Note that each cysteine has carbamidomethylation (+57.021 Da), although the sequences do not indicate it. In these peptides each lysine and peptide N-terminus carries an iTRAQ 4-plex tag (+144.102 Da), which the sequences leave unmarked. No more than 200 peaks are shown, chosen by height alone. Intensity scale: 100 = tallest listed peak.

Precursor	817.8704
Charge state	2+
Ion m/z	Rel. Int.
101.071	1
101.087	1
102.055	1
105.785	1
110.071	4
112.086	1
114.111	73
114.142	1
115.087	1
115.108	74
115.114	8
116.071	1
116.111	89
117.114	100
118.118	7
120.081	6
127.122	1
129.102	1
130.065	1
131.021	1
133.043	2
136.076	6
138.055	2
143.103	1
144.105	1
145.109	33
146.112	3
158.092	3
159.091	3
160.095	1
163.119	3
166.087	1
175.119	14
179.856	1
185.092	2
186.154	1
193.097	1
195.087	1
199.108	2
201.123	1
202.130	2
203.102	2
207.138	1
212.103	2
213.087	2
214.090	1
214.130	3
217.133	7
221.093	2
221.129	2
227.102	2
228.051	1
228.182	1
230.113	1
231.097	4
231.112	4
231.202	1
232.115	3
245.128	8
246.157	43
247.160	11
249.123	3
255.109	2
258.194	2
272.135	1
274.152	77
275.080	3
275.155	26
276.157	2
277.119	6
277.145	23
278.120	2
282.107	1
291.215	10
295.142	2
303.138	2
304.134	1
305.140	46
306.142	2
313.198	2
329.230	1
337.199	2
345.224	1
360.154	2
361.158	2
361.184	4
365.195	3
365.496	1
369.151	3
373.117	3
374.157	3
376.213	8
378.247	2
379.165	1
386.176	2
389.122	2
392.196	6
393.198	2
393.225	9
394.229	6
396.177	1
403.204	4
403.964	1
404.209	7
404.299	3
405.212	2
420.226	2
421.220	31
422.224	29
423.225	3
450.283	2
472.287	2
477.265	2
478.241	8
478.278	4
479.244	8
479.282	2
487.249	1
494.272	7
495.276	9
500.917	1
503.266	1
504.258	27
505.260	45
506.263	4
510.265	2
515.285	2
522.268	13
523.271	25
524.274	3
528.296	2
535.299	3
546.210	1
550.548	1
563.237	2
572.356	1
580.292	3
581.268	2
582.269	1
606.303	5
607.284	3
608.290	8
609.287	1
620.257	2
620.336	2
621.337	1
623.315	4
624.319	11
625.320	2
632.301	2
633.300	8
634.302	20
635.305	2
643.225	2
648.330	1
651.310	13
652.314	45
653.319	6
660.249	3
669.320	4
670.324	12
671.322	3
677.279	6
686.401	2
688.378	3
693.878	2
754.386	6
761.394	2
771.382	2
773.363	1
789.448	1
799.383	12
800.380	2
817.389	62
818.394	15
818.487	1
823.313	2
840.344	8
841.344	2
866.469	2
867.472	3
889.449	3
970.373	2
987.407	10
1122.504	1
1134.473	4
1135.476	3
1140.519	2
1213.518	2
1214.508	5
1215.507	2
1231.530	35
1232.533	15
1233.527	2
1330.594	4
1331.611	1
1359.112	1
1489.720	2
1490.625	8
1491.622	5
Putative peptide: CVPFFYGGCGGNR - very strong, 99%
Modified residues: only the fixed ones
Formula: C69[13C]3H103N20[15N]O19S2
Precursor mass error: +0.7 ppm
Explained intensity: 42%
Bonds covered: 10 of 12
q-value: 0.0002
Order not shown by the fragments: G10-N12
Peak labels:
117.114: reporter ion
116.111: reporter ion
115.108: reporter ion
114.111: reporter ion
305.140: b1
1231.530: y11
145.109: intact tag
277.145: a1
1232.533: y11 iso1
175.119: y1
987.407: y9
840.344: y8
115.114: reporter ion
376.213: a2
404.209: b2
118.118: reporter ion iso1
120.081: imm F
392.196: int PFF
677.279: y7
136.076: imm Y
1134.473: y10
1330.594: y12
403.204: y4
660.249: y7-NH3
158.092: y1-NH3
146.112: intact tag iso1
275.080: int GGC
1135.476: y10 iso1
823.313: y8-NH3
389.122: int CGGN
306.142: b1 iso1
970.373: y9-NH3
620.336: a4
133.043: imm C(cam)
841.344: y8 iso1
405.212: b2 iso1
386.176: y4-NH3
1233.527: y11 iso2
393.198: int PFF iso1
620.257: y6
563.237: y5
546.210: y5-NH3
272.135: y2-NH3
648.330: b4
621.337: a4 iso1
112.086: imm R-NH3

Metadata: The sample was obtained from Mus musculus. Experimental condition: material: sperm; itraq mix: Cmtm4 knockout and wild type. The digesting enzyme was trypsin. Instrument = Q Exactive.